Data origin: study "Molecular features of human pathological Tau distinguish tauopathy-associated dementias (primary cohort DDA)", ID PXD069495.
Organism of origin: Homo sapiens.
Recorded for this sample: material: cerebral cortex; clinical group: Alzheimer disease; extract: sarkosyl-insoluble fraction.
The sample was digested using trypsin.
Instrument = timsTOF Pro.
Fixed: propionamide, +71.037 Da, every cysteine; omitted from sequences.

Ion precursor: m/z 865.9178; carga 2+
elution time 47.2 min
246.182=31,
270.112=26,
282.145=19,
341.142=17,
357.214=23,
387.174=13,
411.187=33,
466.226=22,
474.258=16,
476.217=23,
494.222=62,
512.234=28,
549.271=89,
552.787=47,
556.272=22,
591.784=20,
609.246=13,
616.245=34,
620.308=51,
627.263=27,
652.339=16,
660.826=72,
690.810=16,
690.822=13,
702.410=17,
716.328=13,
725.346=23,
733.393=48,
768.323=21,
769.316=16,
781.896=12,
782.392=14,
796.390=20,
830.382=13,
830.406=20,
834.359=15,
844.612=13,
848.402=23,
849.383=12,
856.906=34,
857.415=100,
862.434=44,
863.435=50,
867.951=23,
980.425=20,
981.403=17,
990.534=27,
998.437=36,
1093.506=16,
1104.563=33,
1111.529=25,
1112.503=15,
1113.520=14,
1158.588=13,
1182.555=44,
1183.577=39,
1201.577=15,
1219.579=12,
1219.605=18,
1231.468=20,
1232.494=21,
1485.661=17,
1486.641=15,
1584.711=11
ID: (-17.03)-QGLETDNKELACEVK, very strong, 99%
Modifications: cyclisation to pyroglutamate on the N-terminus; Molecular formula: C72H119N19O28S; Monoisotopic mass: 1729.8193 Da; Bonds covered: 12 of 14; Species: Homo sapiens; Order taken from the database: Q1-G2, C12-E13
Assignments:
- 857.415: prec-NH3(2+)
- 549.271: y4
- 660.826: y11(2+)
- 494.222: b5-H2O
- 620.308: y5
- 733.393: y6
- 552.787: y9(2+)
- 862.434: y7
- 1182.555: b11
- 998.437: b9
- 856.906: prec-H2O(2+)
- 411.187: b4
- 1104.563: y9
- 246.182: y2
- 512.234: b5
- 627.263: b6
- 990.534: y8
- 1111.529: b10
- 725.346: y12(2+)
- 357.214: y3-H2O
- 556.272: b10(2+)
- 591.784: b11(2+)
- 980.425: b9-H2O
- 282.145: b3
- 1219.605: y10
- 981.403: b9-NH3
- 1485.661: b13
- 1093.506: b10-H2O
- 1201.577: y10-H2O
- 782.392: y13(2+) isotope
- 609.246: b6-H2O
- 781.896: y13(2+)
- 1584.711: b14